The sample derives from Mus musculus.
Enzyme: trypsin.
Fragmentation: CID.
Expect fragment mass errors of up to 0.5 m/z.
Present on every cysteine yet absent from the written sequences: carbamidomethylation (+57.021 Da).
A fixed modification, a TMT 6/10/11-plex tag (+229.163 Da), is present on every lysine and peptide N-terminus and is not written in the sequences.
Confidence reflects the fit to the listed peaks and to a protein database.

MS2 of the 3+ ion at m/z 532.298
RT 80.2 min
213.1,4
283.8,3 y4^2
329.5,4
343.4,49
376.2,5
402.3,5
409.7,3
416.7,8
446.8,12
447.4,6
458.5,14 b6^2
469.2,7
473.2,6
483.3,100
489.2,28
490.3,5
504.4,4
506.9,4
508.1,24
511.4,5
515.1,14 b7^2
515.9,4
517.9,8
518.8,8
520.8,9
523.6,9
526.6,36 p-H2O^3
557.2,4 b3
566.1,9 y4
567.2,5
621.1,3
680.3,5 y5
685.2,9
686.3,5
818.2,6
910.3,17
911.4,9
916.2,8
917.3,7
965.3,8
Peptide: TLLTQENPFFR
Match confidence: high, 90%
Other contenders: none in contention
Calculated monoisotopic mass: 1593.8718 Da
Explained intensity: 18%
Cleavages seen: 3 of 10
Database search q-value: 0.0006